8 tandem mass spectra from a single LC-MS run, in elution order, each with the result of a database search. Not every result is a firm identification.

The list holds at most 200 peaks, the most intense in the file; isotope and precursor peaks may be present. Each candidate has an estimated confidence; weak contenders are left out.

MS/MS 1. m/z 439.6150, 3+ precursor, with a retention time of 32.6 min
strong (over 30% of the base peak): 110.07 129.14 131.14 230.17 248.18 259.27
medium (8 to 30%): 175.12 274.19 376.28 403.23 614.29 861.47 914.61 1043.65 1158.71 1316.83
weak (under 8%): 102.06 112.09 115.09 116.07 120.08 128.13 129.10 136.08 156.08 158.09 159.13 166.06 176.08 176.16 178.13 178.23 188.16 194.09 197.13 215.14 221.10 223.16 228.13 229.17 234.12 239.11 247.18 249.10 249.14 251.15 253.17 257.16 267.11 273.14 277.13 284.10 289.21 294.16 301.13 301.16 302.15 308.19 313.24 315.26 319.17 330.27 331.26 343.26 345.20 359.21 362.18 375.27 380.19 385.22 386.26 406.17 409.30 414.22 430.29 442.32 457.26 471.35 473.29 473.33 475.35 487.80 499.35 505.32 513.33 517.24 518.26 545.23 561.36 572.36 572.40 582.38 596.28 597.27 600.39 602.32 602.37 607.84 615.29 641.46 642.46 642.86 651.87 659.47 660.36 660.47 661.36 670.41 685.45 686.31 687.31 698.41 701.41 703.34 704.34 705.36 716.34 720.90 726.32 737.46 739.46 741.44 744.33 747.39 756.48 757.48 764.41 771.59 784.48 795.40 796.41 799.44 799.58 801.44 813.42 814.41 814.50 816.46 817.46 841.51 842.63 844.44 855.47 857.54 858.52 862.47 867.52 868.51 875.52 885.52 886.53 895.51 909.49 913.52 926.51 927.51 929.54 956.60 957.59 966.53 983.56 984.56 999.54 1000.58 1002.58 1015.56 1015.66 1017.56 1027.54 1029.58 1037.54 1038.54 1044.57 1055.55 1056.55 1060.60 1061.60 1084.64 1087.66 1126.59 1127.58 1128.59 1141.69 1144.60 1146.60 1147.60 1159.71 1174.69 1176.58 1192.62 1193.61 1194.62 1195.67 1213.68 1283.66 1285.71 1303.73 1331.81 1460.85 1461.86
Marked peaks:
129.14	tag reporter
230.17	whole tag
131.14	tag reporter
914.61	b4+
274.19	y2+
175.12	y1+
1043.65	b5+
1316.83	prec+
403.23	y3+
343.26	b1+
158.09	y1-NH3+
518.26	y4+
315.26	a1+
799.58	b3+
442.32	b2+
1015.66	a5+
112.09	R-NH3 immonium
771.59	a3+
257.16	y2-NH3+
487.80	y6++
102.06	E immonium
385.22	y3-H2O+
128.13	tag reporter
875.52	y5+
Matches:
* (tmt)-LVK(tmt)N(deam)EVR (fairly high, 90%)
Cleavages seen: 6 of 6
Protein match: Polyribonucleotide nucleotidyltransferase (pnp, P50849)

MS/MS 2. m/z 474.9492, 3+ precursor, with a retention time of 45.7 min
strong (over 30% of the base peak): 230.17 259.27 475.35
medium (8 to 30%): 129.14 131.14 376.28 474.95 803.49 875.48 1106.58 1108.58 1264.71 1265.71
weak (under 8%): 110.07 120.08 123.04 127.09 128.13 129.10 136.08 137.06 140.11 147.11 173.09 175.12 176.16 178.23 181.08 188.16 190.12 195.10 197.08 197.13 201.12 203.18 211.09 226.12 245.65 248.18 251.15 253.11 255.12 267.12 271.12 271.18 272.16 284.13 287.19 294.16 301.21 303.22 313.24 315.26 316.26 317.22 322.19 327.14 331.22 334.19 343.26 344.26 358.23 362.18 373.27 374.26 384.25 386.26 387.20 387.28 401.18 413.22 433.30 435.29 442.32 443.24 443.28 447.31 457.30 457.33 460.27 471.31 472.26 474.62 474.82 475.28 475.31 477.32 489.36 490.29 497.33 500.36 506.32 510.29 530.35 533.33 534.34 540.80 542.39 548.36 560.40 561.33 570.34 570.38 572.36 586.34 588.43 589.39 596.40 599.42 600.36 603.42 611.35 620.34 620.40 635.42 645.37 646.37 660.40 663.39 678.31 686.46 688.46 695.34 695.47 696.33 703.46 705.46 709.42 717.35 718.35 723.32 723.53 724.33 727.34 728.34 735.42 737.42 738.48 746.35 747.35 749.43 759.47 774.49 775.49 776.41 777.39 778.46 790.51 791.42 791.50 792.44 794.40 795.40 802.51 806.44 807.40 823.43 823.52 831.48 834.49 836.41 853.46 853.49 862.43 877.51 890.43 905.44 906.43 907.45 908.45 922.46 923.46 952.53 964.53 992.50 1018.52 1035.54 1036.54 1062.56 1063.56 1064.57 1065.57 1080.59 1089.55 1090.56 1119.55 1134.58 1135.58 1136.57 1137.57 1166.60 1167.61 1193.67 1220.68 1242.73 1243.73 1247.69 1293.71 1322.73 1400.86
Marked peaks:
230.17	whole tag
129.14	tag reporter
131.14	tag reporter
376.28	y1+
474.95	prec+++
875.48	b6+
548.36	y3+
471.31	b2+
475.28	prec+++ isotope
343.26	b1+
315.26	a1+
570.38	b3+
477.32	y2+
540.80	y8++
542.39	a3+
853.46	y6+
344.26	b1+ isotope
952.53	y7+
128.13	tag reporter
530.35	y3-H2O+
316.26	a1+ isotope
1080.59	y8+
738.48	b5+
Matches:
* (tmt)-LQVPADATK(tmt) + a sodium ion in place of a proton (+21.982 Da) (site open) (fairly high, 90%)
Protein match: Leucine--tRNA ligase (leuS, P36430)

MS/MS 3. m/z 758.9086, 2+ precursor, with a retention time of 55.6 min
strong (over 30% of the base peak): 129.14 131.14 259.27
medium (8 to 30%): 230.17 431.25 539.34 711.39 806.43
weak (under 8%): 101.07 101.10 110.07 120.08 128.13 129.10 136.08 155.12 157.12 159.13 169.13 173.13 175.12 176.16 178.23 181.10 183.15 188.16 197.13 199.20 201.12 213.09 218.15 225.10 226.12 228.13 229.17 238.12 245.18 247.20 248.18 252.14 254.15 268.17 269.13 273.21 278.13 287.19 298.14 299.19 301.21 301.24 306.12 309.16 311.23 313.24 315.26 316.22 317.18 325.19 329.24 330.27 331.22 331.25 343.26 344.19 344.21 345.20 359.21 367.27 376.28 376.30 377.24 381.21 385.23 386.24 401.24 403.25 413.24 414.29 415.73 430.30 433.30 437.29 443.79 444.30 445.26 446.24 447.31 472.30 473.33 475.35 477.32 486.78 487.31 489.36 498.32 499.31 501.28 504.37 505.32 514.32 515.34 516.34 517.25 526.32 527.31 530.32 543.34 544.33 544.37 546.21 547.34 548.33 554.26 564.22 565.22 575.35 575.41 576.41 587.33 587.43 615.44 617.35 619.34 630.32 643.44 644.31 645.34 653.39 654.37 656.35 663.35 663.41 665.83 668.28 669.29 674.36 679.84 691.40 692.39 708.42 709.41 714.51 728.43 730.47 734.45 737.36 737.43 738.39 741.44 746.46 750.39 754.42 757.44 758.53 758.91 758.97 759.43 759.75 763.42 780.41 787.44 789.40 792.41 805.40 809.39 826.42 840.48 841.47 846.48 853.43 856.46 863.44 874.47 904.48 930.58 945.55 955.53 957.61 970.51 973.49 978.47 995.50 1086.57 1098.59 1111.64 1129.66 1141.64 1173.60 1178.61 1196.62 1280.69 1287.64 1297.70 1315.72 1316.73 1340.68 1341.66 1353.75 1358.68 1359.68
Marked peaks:
129.14	tag reporter
131.14	tag reporter
230.17	whole tag
711.39	y4+
539.34	y2+
431.25	b2+
806.43	b5+
826.42	y5+
344.21	b1+
544.33	b3+
403.25	a2+
978.47	b7+
758.91	prec++
516.34	a3+
973.49	y6+
136.08	Y immonium
691.40	b4+
316.22	a1+
120.08	F immonium
128.13	tag reporter
663.41	a4+
413.24	b2-H2O+
526.32	b3-H2O+
750.39	prec-NH3++
1173.60	y8+
809.39	y5-NH3+
530.32	int GDK(tmt)
654.37	y3+
1086.57	y7+
645.34	int N(deam)GDK(tmt)
863.44	b6+
789.40	b5-NH3+
527.31	b3-NH3+
Matches:
* (tmt)-NSIFN(deam)GDK(tmt)Y (high, 99%)
Cleavages seen: 7 of 8
Protein match: GMP reductase (guaC, O05269)

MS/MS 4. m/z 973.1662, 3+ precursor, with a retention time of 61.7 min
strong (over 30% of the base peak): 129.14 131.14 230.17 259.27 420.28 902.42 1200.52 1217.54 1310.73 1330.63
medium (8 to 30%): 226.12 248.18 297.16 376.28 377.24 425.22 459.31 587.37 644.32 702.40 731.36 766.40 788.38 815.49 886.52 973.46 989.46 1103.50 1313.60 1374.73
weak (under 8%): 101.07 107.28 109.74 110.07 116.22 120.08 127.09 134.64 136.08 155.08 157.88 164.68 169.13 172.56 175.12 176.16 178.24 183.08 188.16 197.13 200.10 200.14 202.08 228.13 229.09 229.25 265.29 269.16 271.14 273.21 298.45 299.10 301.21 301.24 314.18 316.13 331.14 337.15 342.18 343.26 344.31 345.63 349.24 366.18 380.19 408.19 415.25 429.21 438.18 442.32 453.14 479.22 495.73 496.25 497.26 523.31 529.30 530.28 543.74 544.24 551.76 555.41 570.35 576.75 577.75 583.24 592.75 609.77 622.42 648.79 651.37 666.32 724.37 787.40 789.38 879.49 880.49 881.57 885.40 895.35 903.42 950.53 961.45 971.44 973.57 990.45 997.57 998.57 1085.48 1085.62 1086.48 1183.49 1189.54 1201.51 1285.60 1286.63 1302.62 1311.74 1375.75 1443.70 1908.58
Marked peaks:
1217.54	b10+
1330.63	b11+
230.17	whole tag
131.14	tag reporter
1310.73	y11-CH4SO+
129.14	tag reporter
1200.52	b10-NH3+
902.42	b7+
644.32	b4+
587.37	y3-CH4SO+
989.46	b8+
788.38	b6+
376.28	y1+
731.36	b5+
886.52	y6-CH4SO+
702.40	y4-CH4SO+
1313.60	b11-NH3+
815.49	y5-CH4SO+
226.12	int PGA
1103.50	b9+
297.16	int PGAA
766.40	y4+
459.31	y2-CH4SO+
1374.73	y11+
425.22	int PGAAQ
496.25	int PGAAQA
879.49	y5+
651.37	y3+
1085.48	b9-H2O+
530.28	b3+
1086.48	b9-H2O+ isotope
885.40	b7-NH3+
301.21	b1+
200.10	int GAA
273.21	a1+
950.53	y6+
523.31	y2+
1085.62	y8-CH4SO+
1311.74	y11-CH4SO+ isotope
1443.70	b12+
1189.54	a10+
316.13	int NSN
971.44	b8-H2O+
429.21	int SNNL
271.14	int AAQ
342.18	int NNL
880.49	y5+ isotope
415.25	b2+
990.45	b8+ isotope
497.26	int PGAAQA isotope
101.07	Q immonium
903.42	b7+ isotope
789.38	b6+ isotope
Matches:
* (tmt)-ANN(deam)NSGNSNNLLVPGAAQAIDQM(ox)K(tmt) via the M+1 peak (fairly high, 90%)
Cleavages seen: 19 of 23
Protein match: Small, acid-soluble spore protein A (sspA, P04831)

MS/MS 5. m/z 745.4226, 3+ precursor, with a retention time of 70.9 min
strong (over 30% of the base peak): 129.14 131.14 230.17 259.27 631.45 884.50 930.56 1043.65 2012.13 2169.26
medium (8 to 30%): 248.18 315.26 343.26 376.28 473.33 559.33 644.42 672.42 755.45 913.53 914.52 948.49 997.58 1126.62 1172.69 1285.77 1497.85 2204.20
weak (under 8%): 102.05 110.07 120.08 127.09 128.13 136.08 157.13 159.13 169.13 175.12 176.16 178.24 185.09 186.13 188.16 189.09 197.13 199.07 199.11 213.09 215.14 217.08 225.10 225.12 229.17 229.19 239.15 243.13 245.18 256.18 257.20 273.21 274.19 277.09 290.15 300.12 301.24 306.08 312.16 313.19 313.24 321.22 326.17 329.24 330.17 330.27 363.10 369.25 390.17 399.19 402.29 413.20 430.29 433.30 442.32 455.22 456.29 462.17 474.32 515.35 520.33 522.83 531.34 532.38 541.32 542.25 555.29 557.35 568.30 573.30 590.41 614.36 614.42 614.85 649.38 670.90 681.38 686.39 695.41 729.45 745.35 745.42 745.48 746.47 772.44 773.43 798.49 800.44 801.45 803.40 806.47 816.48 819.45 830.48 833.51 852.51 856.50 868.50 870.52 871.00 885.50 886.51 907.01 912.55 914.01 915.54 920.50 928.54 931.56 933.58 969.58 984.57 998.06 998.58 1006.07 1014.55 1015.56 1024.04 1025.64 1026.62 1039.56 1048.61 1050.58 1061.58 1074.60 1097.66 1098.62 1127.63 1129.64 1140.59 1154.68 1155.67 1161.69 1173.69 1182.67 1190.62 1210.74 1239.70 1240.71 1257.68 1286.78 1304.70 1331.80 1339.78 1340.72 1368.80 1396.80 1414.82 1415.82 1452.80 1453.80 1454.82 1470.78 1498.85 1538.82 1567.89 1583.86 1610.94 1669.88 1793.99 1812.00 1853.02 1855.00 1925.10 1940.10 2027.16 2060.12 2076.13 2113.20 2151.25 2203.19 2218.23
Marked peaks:
631.45	y3+
230.17	whole tag
131.14	tag reporter
930.56	y6+
129.14	tag reporter
1043.65	y7+
884.50	b6-CH4SO+
559.33	b3+
672.42	b4+
1126.62	b8-CH4SO+
913.53	y6-NH3+
376.28	y1+
644.42	a4+
315.26	a1+
343.26	b1+
1172.69	y8+
1497.85	y11-CH4SO+
755.45	b5-CH4SO+
1285.77	y9+
948.49	b6+
997.58	b7-CH4SO+
531.34	a3+
430.29	b2+
614.42	y3-NH3+
1414.82	y10+
819.45	b5+
1498.85	y11-CH4SO+ isotope
1239.70	b9-CH4SO+
1240.71	b9-CH4SO+ isotope
1610.94	y12-CH4SO+
1396.80	y10-H2O+
816.48	y5-NH3+
515.35	y2-NH3+
102.05	E immonium
1190.62	b8+
729.45	y4-NH3+
1155.67	y8-NH3+
1026.62	y7-NH3+
1127.63	b8-CH4SO+ isotope
1538.82	b12-CH4SO+
532.38	y2+
885.50	b6-CH4SO+ isotope
300.12	int PSD
330.17	int SEI
1061.58	b7+
1025.64	y7-H2O+
402.29	a2+
833.51	y5+
413.20	int LPSD
1173.69	y8+ isotope
312.16	int SEI-H2O
1154.68	y8-H2O+
1793.99	b14-CH4SO+
541.32	b3-H2O+
555.29	int PSDVR
390.17	int EIM(ox)
399.19	int PSDV
1286.78	y9+ isotope
998.58	b7-CH4SO+ isotope
912.55	y6-H2O+
920.50	b14-H2O++
128.13	tag reporter
931.56	y6+ isotope
1415.82	y10+ isotope
Matches:
* (tmt)-ISEIM(ox)EIELPSDVRK(tmt) via the M+1 peak (high, 99%)
Cleavages seen: 13 of 14
Protein match: Glycerol-3-phosphate dehydrogenase [NAD(P)+] (gpsA, P46919)

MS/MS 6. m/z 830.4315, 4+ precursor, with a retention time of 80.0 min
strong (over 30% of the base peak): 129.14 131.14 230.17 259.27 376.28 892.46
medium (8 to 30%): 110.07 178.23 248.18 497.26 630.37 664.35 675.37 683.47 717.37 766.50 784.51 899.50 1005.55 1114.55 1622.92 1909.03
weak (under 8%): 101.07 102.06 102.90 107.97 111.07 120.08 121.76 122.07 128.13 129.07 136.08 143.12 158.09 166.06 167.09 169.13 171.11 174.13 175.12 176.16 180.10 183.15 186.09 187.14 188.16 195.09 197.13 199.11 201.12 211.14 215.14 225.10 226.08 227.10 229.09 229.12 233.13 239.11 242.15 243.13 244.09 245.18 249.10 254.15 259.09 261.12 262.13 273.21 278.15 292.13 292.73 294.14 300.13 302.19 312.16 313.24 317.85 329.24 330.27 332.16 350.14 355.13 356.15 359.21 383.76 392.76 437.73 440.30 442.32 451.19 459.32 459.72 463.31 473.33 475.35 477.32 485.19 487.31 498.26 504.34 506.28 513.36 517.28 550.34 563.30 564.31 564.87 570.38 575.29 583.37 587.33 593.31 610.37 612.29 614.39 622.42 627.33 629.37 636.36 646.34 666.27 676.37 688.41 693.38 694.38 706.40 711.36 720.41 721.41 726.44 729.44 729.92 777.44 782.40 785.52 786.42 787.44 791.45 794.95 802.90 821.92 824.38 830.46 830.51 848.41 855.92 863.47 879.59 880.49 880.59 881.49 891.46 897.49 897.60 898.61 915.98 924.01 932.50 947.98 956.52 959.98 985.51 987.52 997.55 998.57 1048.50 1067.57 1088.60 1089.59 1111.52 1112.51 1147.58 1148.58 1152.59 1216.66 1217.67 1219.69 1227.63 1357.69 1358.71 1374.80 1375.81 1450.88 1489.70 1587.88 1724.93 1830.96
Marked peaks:
129.14	tag reporter
131.14	tag reporter
230.17	whole tag
110.07	H immonium
766.50	b6-H2O+
497.26	y4+
683.47	b5+
784.51	b6+
570.38	b4+
879.59	b7-H2O+
612.29	y5+
897.60	b7+
1048.50	y9+
513.36	b3+
848.41	y7+
175.12	y1+
1357.69	y12+
711.36	y6+
442.32	b2+
329.24	b1+
785.52	b6+ isotope
498.26	y4+ isotope
880.59	b7-H2O+ isotope
102.06	E immonium
158.09	y1-NH3+
101.07	Q immonium
128.13	tag reporter
898.61	b7+ isotope
111.07	H immonium isotope
Matches:
* (tmt)-VLAGLTLLDTEQGN(deam)TGM(ox)PIVAEHVDGHQR via the M+1 peak (low, 45%)
* (tmt)-VLAGLTLLDTEQGNTGM(ox)PIVAEHVDGHQR via the M+2 peak (very low, 25%)
* (tmt)-VLAGLTLLDTEQ(deam)GNTGM(ox)PIVAEHVDGHQR via the M+1 peak (very low, 20%)
The extra dalton could be deamidation or an isotope peak.

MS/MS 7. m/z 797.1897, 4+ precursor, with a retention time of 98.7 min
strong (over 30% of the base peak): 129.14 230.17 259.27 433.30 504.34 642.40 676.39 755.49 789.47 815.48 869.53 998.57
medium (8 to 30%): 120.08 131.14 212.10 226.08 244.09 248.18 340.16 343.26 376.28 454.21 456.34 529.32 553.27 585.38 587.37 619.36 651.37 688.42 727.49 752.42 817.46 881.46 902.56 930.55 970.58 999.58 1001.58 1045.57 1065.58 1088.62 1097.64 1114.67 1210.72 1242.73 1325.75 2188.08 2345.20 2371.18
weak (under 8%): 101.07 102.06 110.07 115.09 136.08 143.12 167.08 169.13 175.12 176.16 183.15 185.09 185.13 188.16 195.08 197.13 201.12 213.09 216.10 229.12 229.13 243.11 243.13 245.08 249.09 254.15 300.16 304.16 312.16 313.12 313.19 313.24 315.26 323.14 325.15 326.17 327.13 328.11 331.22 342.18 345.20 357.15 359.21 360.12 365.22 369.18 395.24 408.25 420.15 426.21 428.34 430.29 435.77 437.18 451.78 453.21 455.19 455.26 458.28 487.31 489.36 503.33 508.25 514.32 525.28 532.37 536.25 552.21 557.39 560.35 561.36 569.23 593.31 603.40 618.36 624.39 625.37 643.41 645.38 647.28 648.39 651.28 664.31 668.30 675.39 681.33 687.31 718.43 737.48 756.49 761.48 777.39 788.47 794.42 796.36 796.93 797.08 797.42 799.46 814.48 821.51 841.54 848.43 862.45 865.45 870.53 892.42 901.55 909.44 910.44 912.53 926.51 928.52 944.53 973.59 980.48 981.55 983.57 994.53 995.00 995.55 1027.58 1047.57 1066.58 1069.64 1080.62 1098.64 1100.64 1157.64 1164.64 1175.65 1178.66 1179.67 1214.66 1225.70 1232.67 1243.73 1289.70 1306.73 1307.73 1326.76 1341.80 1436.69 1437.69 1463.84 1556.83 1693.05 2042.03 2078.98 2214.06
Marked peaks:
998.57	b7+
504.34	y3+
642.40	b4+
755.49	b5+
869.53	b6+
433.30	y2+
230.17	whole tag
129.14	tag reporter
1097.64	b8+
131.14	tag reporter
376.28	y1+
1001.58	y8-CH4SO+
585.38	b3+
688.42	y5-CH4SO+
817.46	y6-CH4SO+
343.26	b1+
456.34	b2+
930.55	y7-CH4SO+
587.37	y4-CH4SO+
1325.75	b10+
727.49	a5+
999.58	b7+ isotope
970.58	a7+
752.42	y5+
244.09	int NE
553.27	int PNQNV
1065.58	y8+
340.16	int PNQ
1114.67	y9-CH4SO+
226.08	int NE-H2O
454.21	int PNQN
212.10	int PN
881.46	y6+
1242.73	y10-CH4SO+
1210.72	b9+
651.37	y4+
102.06	E immonium
681.33	int PNQNVQ
243.11	int NQ
315.26	a1+
487.31	y3-NH3+
342.18	int QNV
185.13	int IA
756.49	b5+ isotope
737.48	b5-H2O+
1326.76	b10+ isotope
455.26	int NVQI
870.53	b6+ isotope
1306.73	y10+
841.54	a6+
300.16	int IEG
326.17	int IDP
1178.66	y9+
624.39	b4-H2O+
213.09	int DP
1098.64	b8+ isotope
216.10	int NE-CO
1069.64	a8+
185.09	int DP-CO
101.07	Q immonium
1080.62	b8-NH3+
1307.73	y10+ isotope
201.12	int EV-CO
229.12	int EV
557.39	a3+
1047.57	y8-H2O+
643.41	b4+ isotope
1066.58	y8+ isotope
455.19	int DPNQ
243.13	int IE
1179.67	y9+ isotope
1341.80	y11-CH4SO+
249.09	int TM(ox)
327.13	int DPN
1243.73	y10-CH4SO+ isotope
1289.70	y10-NH3+
428.34	a2+
981.55	b7-NH3+
357.15	int NQN
313.19	int QIA
Matches:
* (tmt)-IIEGLNEVIDPNQNVQIALETM(ox)AGK(tmt) via the M+2 peak (fairly high, 85%)
* (tmt)-IIEGLNEVIDPN(deam)QNVQIALETM(ox)AGK(tmt) via the M+1 peak (very low, 5%)
* (tmt)-IIEGLNEVIDPNQN(deam)VQIALETM(ox)AGK(tmt) via the M+1 peak (very low, 5%)
The extra dalton could be deamidation or an isotope peak.
Cleavages seen: 19 of 24
Protein match: Probable endonuclease 4 (nfo, P54476)

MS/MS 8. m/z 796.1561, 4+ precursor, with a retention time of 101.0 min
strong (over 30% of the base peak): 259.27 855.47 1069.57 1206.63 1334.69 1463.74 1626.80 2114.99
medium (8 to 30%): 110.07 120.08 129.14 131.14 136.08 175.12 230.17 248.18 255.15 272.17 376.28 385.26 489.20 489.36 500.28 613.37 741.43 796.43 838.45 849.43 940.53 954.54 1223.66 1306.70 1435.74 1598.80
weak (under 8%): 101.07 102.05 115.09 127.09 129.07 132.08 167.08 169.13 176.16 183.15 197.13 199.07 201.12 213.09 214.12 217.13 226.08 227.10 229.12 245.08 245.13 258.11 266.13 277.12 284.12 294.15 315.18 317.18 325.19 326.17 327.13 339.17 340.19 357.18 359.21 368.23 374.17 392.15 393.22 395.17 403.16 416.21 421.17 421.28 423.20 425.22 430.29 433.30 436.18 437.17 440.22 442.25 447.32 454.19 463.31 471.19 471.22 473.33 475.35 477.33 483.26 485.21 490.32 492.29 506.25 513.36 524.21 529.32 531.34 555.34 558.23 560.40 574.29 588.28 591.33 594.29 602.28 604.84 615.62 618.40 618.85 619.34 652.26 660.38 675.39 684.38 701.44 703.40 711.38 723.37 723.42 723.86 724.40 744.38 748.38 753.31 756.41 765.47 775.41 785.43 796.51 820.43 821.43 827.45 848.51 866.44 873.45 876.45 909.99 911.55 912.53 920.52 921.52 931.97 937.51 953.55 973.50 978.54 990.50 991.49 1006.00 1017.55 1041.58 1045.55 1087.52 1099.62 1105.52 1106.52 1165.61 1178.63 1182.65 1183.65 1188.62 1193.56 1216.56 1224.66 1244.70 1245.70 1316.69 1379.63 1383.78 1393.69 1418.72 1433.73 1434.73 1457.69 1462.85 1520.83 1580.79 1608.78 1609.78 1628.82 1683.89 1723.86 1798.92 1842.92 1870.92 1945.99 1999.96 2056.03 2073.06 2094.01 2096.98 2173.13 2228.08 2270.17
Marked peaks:
1463.74	b11+
1626.80	b12+
1334.69	b10+
855.47	y7+
2114.99	b16+
1206.63	b9+
1069.57	b8+
385.26	y3+
131.14	tag reporter
129.14	tag reporter
489.20	int PFED
230.17	whole tag
613.37	y5+
272.17	y2+
136.08	Y immonium
500.28	y4+
110.07	H immonium
1435.74	a11+
954.54	y8+
120.08	F immonium
741.43	y6+
940.53	b7+
255.15	y2-NH3+
175.12	y1+
838.45	y7-NH3+
1306.70	a10+
1870.92	b14+
1608.78	b12-H2O+
217.13	int PF-CO
2096.98	b16-H2O+
1178.63	a9+
827.45	b6+
245.13	int PF
1723.86	b13+
1999.96	b15+
374.17	int PFE
201.12	int LS
1041.58	a8+
991.49	b15-H2O++
937.51	y8-NH3+
102.05	E immonium
1609.78	b12-H2O+ isotope
723.86	b11-NH3++
724.40	y6-NH3+
756.41	b5+
1842.92	a14+
101.07	Q immonium
1316.69	b10-H2O+
2228.08	b17+
395.17	int EHQ
229.12	int DL
245.08	int ED
392.15	int FED
258.11	int QE
421.17	int QEY
471.22	int NQLD
368.23	y3-NH3+
199.07	int TN(-nh3)
723.42	y6-H2O+
214.12	int VN
277.12	int FE
266.13	int HQ
1182.65	y10+
723.37	b11-H2O++
1183.65	y10+ isotope
357.18	int QLD
403.16	int QEY-H2O
524.21	int EHQE
558.23	int HQEY
326.17	int DLP
602.28	int PFEDL
442.25	b2-NH3+
483.26	y4-NH3+
1188.62	b9-H2O+
1165.61	y10-NH3+
Matches:
* (tmt)-QTN(-nh3)LSALEHQEYPFEDLVNQLDLPR (low, 40%)
* (tmt)-Q(-nh3)TNLSALEHQEYPFEDLVNQLDLPR (very low, 30%)
The site of the modification is ambiguous.

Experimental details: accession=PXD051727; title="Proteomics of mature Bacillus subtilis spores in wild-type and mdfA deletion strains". Sample origin: Bacillus subtilis PY79. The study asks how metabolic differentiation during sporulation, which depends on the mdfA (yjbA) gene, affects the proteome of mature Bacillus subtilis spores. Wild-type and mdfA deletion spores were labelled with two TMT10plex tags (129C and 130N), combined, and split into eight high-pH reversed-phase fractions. Digestion protease: trypsin. Mass spectrometer used: Orbitrap Fusion.